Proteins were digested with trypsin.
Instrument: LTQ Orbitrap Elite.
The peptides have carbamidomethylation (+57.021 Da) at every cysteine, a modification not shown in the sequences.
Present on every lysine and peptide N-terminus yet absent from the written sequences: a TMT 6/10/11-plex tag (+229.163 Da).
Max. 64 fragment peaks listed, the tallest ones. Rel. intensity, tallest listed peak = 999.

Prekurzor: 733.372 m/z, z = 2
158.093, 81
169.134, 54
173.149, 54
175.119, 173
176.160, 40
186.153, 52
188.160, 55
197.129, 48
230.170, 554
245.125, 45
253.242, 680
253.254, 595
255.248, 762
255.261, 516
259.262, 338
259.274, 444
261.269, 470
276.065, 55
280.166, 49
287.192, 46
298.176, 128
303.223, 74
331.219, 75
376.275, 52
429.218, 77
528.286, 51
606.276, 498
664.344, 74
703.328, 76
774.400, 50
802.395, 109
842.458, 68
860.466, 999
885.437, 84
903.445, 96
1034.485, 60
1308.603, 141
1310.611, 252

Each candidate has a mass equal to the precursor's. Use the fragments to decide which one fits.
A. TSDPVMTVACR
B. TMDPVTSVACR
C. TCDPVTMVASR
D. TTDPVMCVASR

Selected: C, TCDPVTMVASR.

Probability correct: 99%
Ions assigned: 860.466 = y8, 230.170 = whole tag, 606.276 = b3, 175.119 = y1, 298.176 = PVT internal, 802.395 = b5, 903.445 = b6, 885.437 = b6-H2O, 158.093 = y1-NH3, 429.218 = PVTM internal, 703.328 = b4, 331.219 = b1, 303.223 = a1, 664.344 = y6, 842.458 = y8-H2O, 1034.485 = b7, 528.286 = PVTMV internal, 774.400 = a5, 280.166 = PVT-H2O internal, 245.125 = y2-NH3